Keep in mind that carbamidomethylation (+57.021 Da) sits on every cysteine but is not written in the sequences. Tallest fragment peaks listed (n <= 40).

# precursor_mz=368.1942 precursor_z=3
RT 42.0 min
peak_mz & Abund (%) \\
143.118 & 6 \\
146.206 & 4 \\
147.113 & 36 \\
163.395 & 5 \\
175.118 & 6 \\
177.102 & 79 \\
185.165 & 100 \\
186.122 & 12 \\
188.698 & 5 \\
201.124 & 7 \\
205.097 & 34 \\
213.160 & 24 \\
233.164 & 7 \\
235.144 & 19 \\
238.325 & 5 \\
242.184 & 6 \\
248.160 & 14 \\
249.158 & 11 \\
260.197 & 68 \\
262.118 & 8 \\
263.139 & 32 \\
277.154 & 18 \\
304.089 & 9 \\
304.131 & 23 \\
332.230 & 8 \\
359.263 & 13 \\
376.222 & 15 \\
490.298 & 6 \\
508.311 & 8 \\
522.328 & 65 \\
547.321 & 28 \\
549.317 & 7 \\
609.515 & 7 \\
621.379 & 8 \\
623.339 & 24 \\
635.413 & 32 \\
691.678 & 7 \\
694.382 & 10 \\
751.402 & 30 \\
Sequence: FGFGFGGTGKK (secure)
Mods: none | Chemical formula: C53H75N13O13 | Monoisotopic mass: 1101.5607 Da | Precursor error: +0.0 ppm | Cleavages seen: 7 of 10 | Species: Bos taurus | Neutral mass: 1101.561 Da
Peak identities: 147.11: y1, 177.10: a2, 205.10: b2, 262.12: internal GFG, 332.23: y3, 490.30: y5, 547.32: y6, 694.38: y7, 751.40: y8

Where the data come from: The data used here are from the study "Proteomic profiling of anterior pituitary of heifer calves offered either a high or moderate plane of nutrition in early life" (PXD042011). Sampled organism(s): Bos taurus. Recorded for this sample: material: anterior pituitary; time: 21 weeks of age. Digestion of the proteins employed trypsin. MS instrument: Q Exactive HF | fragmentation: HCD.